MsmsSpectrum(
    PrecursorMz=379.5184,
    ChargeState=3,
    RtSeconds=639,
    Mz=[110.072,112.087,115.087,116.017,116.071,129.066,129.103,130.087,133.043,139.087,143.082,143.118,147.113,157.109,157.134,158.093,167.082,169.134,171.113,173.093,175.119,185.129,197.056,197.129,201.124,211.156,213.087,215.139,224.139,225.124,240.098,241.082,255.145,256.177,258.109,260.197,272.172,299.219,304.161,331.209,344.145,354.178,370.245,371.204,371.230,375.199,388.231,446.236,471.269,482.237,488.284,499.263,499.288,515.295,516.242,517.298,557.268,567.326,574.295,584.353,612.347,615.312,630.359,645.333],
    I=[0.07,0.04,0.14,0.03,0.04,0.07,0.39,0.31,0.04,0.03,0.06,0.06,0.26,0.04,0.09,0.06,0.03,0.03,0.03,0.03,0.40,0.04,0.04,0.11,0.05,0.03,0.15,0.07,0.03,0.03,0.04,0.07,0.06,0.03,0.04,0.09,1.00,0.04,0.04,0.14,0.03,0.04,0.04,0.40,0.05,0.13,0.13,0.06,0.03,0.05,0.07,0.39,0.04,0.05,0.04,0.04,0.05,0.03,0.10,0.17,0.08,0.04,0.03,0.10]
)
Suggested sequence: GKDTSC[Carbamidomethyl]LAER
Confidence in the match: very likely
Modified residues: carbamidomethylation on C6; Monoisotopic mass: 1135.5292 Da; Precursor error: +3.7 ppm; Backbone bonds with an ion: 4 of 9; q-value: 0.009; Source protein: Protein canopy homolog 3 (Cnpy3, Q9DAU1); Residues: 201-210; Species: Mus musculus; Precursor neutral mass: 1135.533 Da; Stretches of unproven order: G1-C6
Fragment annotation:
* 175.119 = y1+
* 375.199 = y3+
* 488.284 = y4+
* 158.093 = y1-NH3+
* 112.087 = Imm-R-NH3
* 304.161 = y2+
* 133.043 = Imm-C(cam)
* 157.109 = y1-H2O+

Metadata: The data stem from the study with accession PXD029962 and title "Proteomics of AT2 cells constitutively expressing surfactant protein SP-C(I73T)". Organism(s): Mus musculus. Sample details: strain: C57BL/6J; material: isolated lung alveolar type 2 cells; genotype: Sftpc I73T knock-in (I73T/CreERT). Proteins were subjected to digestion with trypsin. Instrument: Q Exactive HF, HCD.